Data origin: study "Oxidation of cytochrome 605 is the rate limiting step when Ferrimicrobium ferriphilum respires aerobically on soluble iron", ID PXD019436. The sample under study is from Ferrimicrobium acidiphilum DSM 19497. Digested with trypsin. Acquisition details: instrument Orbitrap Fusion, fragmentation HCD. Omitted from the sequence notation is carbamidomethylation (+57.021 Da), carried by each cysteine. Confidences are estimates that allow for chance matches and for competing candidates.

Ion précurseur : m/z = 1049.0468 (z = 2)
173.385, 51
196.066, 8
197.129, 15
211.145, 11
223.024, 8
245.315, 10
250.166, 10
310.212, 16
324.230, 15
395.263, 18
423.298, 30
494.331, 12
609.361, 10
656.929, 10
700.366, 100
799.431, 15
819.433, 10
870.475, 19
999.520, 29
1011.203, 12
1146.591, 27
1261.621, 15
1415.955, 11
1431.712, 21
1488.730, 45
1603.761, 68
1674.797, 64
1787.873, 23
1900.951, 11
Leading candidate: VPLLAN[Deamidated]GGLDFEAVPEEVAR
Probability: 0.99
Elemental formula: C94H149N23O31; Intensity explained: 81%; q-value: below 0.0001; Protein match: LL-diaminopimelate aminotransferase (dapL, A0A0D8FVU1); Residues: 136-155; Protein's organism: Ferrimicrobium acidiphilum; Order not shown by the fragments: V1-P2, G8-L9, P15-R20
Labelled peaks:
173.385, 51 (?)
196.066, 8 (?)
197.129, 15 (b2)
211.145, 11 (int(PL))
223.024, 8 (?)
245.315, 10 (?)
250.166, 10 (?)
310.212, 16 (b3)
324.230, 15 (int(PLL))
395.263, 18 (int(PLLA))
423.298, 30 (b4)
494.331, 12 (b5)
609.361, 10 (b6)
656.929, 10 (?)
700.366, 100 (y6)
799.431, 15 (y7)
819.433, 10 (?)
870.475, 19 (y8)
999.520, 29 (y9)
1011.203, 12 (?)
1146.591, 27 (y10)
1261.621, 15 (y11)
1415.955, 11 (?)
1431.712, 21 (y13)
1488.730, 45 (y14)
1603.761, 68 (y15)
1674.797, 64 (y16)
1787.873, 23 (y17)
1900.951, 11 (y18)